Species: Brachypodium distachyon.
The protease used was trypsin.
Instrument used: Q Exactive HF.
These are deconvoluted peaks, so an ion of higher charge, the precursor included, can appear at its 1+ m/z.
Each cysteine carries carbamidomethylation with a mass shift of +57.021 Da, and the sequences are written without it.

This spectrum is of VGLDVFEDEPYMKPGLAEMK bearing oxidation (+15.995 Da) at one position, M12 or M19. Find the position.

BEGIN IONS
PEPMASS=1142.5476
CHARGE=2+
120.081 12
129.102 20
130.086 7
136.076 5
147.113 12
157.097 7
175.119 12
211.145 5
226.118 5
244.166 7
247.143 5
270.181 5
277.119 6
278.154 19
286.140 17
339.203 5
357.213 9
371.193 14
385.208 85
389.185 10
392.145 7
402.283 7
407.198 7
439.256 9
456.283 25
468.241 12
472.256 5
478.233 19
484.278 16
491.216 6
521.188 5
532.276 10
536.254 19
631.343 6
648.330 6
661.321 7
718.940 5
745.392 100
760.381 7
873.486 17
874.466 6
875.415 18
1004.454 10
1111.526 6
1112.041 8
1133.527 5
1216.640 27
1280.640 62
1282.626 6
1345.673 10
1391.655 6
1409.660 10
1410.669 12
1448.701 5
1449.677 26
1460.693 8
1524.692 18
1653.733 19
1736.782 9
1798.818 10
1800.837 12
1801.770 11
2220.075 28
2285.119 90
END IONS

Position of the modification: M12. Written out: VGLDVFEDEPYM(ox)KPGLAEMK. y2 at 278.154, y4 at 478.233 and y7 at 745.392 will fit M12 but will not fit M19.

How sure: 0.99
Peak assignments: 120.08 is immonium F, 129.10 is a2, 130.09 is y1-NH3, 136.08 is immonium Y, 147.11 is y1, 157.10 is b2, 247.14 is int. VF, 270.18 is b3, 277.12 is int. FE, 278.15 is y2, 286.14 is int. GLD, 339.20 is int. PGLA, 357.21 is a4, 371.19 is int. GLAE, 385.21 is b4, 389.19 is y3-H2O, 392.15 is int. FED, 407.20 is y3, 456.28 is a5, 468.24 is int. PGLAE, 478.23 is y4, 484.28 is b5, 491.22 is int. DVFE, 521.19 is int. FEDE, 536.25 is int. PYM(ox)K, 631.34 is b6, 648.33 is y6, 745.39 is y7, 760.38 is b7, 873.49 is y8, 875.42 is b8, 1004.45 is b9, 1133.53 is parent-H2O^2+, 1216.64 is y11-CH4SO, 1280.64 is y11, 1345.67 is y12-CH4SO, 1391.66 is y12-H2O, 1409.66 is y12, 1410.67 is y12 M+1, 1524.69 is y13, 1653.73 is y14, 1800.84 is y15